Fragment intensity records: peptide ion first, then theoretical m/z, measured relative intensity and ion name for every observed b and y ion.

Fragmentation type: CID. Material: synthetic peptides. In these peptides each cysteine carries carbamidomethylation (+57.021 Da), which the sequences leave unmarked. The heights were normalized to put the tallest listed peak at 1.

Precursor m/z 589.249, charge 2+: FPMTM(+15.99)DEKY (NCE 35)
| 182.081 | 0.10 | <y1>
| 245.128 | 0.03 | <b2>
| 310.176 | 0.06 | <y2>
| 376.169 | 0.05 | <b3>
| 439.219 | 0.26 | <y3>
| 467.188 | 0.12 | <y7^2+>
| 477.217 | 0.03 | <b4>
| 498.712 | 1.00 | <b8^2+>
| 515.715 | 0.54 | <y8^2+>
| 554.246 | 0.04 | <y4>
| 624.252 | 0.05 | <b5>
| 701.281 | 0.02 | <y5>
| 739.279 | 0.39 | <b6>
| 802.329 | 0.08 | <y6>
| 868.322 | 0.26 | <b7>
| 933.369 | 0.16 | <y7>
| 996.417 | 0.24 | <b8>
| 1030.422 | 0.04 | <y8>

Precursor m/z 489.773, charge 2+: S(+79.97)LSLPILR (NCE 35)
| 175.119 | 0.12 | <y1>
| 281.090 | 0.15 | <b2>
| 288.203 | 0.12 | <y2>
| 306.216 | 0.03 | <y5^2+>
| 349.732 | 0.07 | <y6^2+>
| 368.122 | 0.21 | <b3>
| 401.287 | 0.12 | <y3>
| 406.274 | 0.08 | <y7^2+>
| 481.206 | 1.00 | <b4>
| 498.340 | 0.73 | <y4>
| 578.259 | 0.02 | <b5>
| 611.424 | 0.22 | <y5>
| 691.343 | 0.04 | <b6>
| 698.456 | 0.25 | <y6>
| 804.427 | 0.06 | <b7>
| 811.540 | 0.01 | <y7>

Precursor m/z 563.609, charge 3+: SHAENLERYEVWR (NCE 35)
| 225.098 | 0.18 | <b2>
| 296.135 | 0.03 | <b3>
| 425.178 | 0.02 | <b4>
| 454.741 | 0.04 | <y6^2+>
| 460.267 | 0.04 | <y3>
| 469.228 | 0.02 | <b8^2+>
| 519.262 | 0.03 | <y7^2+>
| 575.804 | 0.01 | <y8^2+>
| 589.309 | 0.01 | <y4>
| 615.281 | 0.03 | <b10^2+>
| 632.825 | 0.07 | <y9^2+>
| 664.815 | 0.02 | <b11^2+>
| 697.347 | 0.30 | <y10^2+>
| 732.865 | 1.00 | <y11^2+>
| 752.373 | 0.02 | <y5>
| 757.855 | 0.01 | <b12^2+>
| 781.348 | 0.01 | <b7>

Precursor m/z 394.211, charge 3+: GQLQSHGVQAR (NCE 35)
| 186.087 | 0.12 | <b2>
| 187.611 | 0.01 | <y3^2+>
| 299.171 | 0.04 | <b3>
| 334.185 | 0.01 | <y6^2+>
| 374.215 | 0.03 | <y3>
| 377.701 | 0.09 | <y7^2+>
| 441.731 | 0.09 | <y8^2+>
| 498.273 | 1.00 | <y9^2+>
| 530.305 | 0.01 | <y5>